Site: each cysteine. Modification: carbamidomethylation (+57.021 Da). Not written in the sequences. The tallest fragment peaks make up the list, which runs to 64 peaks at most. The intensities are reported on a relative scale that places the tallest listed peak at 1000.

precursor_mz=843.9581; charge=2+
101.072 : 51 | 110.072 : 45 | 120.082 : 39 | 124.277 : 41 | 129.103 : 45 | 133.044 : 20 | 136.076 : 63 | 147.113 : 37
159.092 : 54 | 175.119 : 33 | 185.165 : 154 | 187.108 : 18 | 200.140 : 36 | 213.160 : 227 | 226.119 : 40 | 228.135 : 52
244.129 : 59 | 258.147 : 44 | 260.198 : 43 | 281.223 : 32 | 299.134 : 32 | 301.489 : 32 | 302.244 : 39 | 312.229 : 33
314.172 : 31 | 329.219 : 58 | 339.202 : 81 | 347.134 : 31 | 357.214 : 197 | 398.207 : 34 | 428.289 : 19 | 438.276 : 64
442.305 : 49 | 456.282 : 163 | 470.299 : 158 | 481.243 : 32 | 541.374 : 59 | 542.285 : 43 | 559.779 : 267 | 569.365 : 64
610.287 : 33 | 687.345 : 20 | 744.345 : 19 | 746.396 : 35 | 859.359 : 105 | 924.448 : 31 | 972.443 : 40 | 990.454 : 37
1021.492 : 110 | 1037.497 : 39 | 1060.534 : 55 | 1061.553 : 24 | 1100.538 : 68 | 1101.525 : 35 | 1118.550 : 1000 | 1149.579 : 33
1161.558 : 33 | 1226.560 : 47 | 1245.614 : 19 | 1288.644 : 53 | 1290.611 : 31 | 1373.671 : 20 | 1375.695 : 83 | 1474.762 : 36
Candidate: VIVSGLPPSGSW[+3.9949]QDLK (uncertain); alternatively VLVSGLPPSGSW[+3.9949]QDLK (outside chance)
These differ only by I and L, which have the same mass.
Peak annotations for the first candidate:
101.072 : 51 = Q immonium | 110.072 : 45 = n/a | 120.082 : 39 = n/a | 124.277 : 41 = n/a | 129.103 : 45 = y1-H2O | 133.044 : 20 = n/a | 136.076 : 63 = n/a | 147.113 : 37 = y1
159.092 : 54 = W immonium | 175.119 : 33 = n/a | 185.165 : 154 = a2 | 187.108 : 18 = VS internal | 200.140 : 36 = n/a | 213.160 : 227 = b2 | 226.119 : 40 = VSG-H2O internal | 228.135 : 52 = n/a
244.129 : 59 = VSG internal | 258.147 : 44 = SGL internal | 260.198 : 43 = y2 | 281.223 : 32 = n/a | 299.134 : 32 = n/a | 301.489 : 32 = n/a | 302.244 : 39 = n/a | 312.229 : 33 = b3
314.172 : 31 = n/a | 329.219 : 58 = n/a | 339.202 : 81 = n/a | 347.134 : 31 = n/a | 357.214 : 197 = y3-H2O | 398.207 : 34 = n/a | 428.289 : 19 = a5 | 438.276 : 64 = b5-H2O
442.305 : 49 = n/a | 456.282 : 163 = b5 | 470.299 : 158 = n/a | 481.243 : 32 = n/a | 541.374 : 59 = a6 | 542.285 : 43 = n/a | 559.779 : 267 = y10++ | 569.365 : 64 = b6
610.287 : 33 = n/a | 687.345 : 20 = n/a | 744.345 : 19 = n/a | 746.396 : 35 = n/a | 859.359 : 105 = n/a | 924.448 : 31 = y8 | 972.443 : 40 = n/a | 990.454 : 37 = n/a
1021.492 : 110 = y9 | 1037.497 : 39 = n/a | 1060.534 : 55 = n/a | 1061.553 : 24 = n/a | 1100.538 : 68 = y10-H2O | 1101.525 : 35 = y10-NH3 | 1118.550 : 1000 = y10 | 1149.579 : 33 = n/a
1161.558 : 33 = n/a | 1226.560 : 47 = n/a | 1245.614 : 19 = n/a | 1288.644 : 53 = y12 | 1290.611 : 31 = n/a | 1373.671 : 20 = n/a | 1375.695 : 83 = y13 | 1474.762 : 36 = y14

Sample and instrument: Conditions of this sample: organism: Gallus gallus; fraction: high-pH fraction 7. Enzyme: trypsin. These are HCD spectra acquired on Q Exactive.